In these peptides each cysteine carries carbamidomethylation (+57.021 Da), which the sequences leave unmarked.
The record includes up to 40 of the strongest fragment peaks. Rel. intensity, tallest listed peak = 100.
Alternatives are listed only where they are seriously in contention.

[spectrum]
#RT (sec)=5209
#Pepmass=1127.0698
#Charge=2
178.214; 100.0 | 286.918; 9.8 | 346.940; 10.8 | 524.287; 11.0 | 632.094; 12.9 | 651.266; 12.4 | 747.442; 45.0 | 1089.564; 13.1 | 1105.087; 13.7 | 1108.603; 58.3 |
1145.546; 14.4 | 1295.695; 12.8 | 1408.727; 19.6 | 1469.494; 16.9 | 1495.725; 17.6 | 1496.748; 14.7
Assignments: 747.442 is y(6), 1108.603 is y(9), 1408.727 is y(11), 524.287 is b(4), 1145.546 is b(9)
Hits: {"[Gln->pyro-Glu]-QGLK[GG]AYSNWPTYPQLYVK": 0.60}
Precursor neutral mass: 2252.125 Da

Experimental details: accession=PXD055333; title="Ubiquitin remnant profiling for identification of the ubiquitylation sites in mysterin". Sample: Homo sapiens. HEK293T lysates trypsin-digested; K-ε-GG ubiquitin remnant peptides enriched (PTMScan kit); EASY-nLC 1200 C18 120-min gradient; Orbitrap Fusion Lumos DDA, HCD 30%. Recorded for this sample: strain: HEK293T; material: cells; genotype: mysterin RING finger mutant (H4014N) overexpression; extract: K-ε-GG ubiquitin remnant peptide enrichment. The protease used was trypsin. The fragmentation method was HCD, and the measurements were made on Orbitrap Fusion Lumos.